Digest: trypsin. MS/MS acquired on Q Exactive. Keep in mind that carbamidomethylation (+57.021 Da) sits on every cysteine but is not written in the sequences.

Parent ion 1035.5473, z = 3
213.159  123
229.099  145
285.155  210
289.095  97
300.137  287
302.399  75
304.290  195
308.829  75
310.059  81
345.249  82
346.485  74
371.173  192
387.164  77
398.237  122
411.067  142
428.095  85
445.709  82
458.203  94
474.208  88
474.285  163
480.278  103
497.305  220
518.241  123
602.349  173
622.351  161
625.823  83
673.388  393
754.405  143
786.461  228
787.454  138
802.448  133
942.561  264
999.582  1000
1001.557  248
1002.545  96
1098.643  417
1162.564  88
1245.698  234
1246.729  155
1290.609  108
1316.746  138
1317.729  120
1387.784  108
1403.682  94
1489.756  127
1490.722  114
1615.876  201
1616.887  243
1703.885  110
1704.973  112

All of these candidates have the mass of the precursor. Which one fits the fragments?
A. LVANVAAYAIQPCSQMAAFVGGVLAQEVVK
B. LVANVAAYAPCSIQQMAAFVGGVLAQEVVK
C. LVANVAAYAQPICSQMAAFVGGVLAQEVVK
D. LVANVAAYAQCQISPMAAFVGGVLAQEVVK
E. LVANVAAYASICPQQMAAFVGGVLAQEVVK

Answer: D (LVANVAAYAQCQISPMAAFVGGVLAQEVVK).

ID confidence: very strong
Fragment ions:
y10: 999.58
y11: 1098.64
y6: 673.39
internal PMA: 300.14
y9: 942.56
b10: 1001.56
y16 M+1: 1616.89
y12: 1245.70
y7: 786.46
b5: 497.31
internal VAN: 285.16
y16: 1615.88
internal PMAA: 371.17
y5: 602.35
y4: 474.29
b7-NH3: 622.35
internal PM: 229.10
y13: 1316.75
b8: 802.45
b14: 1489.76
b2: 213.16
internal PMAAF: 518.24
b4: 398.24
y14: 1387.78
b5-NH3: 480.28
internal QC: 289.10
y3: 345.25